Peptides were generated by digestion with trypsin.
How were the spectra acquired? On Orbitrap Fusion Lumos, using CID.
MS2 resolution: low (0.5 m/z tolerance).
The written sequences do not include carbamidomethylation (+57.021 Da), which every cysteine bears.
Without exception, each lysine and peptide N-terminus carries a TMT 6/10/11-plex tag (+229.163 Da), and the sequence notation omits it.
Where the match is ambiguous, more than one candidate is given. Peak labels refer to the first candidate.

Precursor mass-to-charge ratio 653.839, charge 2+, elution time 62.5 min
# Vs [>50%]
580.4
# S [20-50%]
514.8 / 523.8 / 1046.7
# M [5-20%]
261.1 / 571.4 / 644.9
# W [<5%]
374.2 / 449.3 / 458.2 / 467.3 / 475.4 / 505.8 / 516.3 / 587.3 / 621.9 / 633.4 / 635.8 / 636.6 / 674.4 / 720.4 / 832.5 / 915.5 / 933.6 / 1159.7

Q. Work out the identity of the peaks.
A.
m/z 261.1: y2 +LE
m/z 475.4: y4 +TL
m/z 633.4: y6 +GT
m/z 720.4: y7 +S
m/z 587.3: b4
m/z 674.4: b5 +S
m/z 832.5: b7 +GT
m/z 933.6: b8 +T
m/z 1046.7: b9 +L
m/z 1159.7: b10 +L
m/z 458.2: y4-NH3
m/z 915.5: b8-H2O
m/z 644.9: precursor-H2O++

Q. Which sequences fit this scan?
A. {"DGNASGTTLLE": "99%"}

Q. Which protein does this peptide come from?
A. Elongation factor 1-alpha 1 (EEF1A1, P68104), residues 220 to 230 (shared; other genes: 1).

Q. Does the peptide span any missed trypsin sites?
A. No missed sites.

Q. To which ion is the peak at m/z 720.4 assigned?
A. Ion y7 is the peak at m/z 720.4: the last 7 residues (SGTTLLE), charge 1+.

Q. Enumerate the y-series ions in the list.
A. y2, y4, y6 and y7.